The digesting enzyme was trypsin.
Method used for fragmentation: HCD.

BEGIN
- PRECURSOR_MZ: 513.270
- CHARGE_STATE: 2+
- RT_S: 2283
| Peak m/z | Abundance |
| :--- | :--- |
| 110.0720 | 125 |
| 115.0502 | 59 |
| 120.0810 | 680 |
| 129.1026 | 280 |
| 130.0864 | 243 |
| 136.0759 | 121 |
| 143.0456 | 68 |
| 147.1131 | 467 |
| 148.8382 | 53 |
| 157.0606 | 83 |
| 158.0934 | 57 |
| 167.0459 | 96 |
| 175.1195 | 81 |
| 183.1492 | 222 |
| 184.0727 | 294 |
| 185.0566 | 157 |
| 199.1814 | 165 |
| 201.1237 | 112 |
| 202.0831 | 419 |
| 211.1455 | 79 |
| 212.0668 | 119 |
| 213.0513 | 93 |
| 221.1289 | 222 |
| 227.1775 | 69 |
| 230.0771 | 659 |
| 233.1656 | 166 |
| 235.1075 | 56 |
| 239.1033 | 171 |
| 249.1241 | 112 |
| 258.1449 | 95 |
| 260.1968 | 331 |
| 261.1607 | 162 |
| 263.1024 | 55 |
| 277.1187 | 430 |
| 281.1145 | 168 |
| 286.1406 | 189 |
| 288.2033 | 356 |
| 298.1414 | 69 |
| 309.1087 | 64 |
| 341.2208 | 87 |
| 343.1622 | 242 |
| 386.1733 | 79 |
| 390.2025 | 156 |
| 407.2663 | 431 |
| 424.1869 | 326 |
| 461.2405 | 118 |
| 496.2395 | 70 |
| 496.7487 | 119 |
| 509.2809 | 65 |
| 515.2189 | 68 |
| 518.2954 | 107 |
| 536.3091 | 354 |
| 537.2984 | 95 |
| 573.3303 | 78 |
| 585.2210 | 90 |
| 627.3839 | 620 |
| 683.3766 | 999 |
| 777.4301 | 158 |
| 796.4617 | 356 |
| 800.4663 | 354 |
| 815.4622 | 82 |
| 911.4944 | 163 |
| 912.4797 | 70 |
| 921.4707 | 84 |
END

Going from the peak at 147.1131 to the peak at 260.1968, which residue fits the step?
Subtraction gives 113.0837, which matches the residue mass of leucine or isoleucine (L/I) (113.0841).

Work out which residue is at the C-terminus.
The residue is lysine (K).

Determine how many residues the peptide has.
8 residues in total.

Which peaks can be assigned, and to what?
120.08 imm. F | 129.10 y1-H2O | 130.09 y1-NH3 | 147.11 y1 | 202.08 a2 | 212.07 b2-H2O | 213.05 b2-NH3 | 230.08 b2 | 233.17 LF-CO internal | 249.12 FE-CO internal | 260.20 y2 | 261.16 LF internal | 277.12 FE internal | 343.16 b3 | 390.20 LFE internal | 407.27 y3 | 424.19 FEF internal | 518.30 y4-H2O | 536.31 y4 | 683.38 y5 | 796.46 y6 | 911.49 y7

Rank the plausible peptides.
NDLFEFLK 0.99

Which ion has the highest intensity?
m/z 683.3766 = y5; the last 5 residues (FEFLK), charge 1+.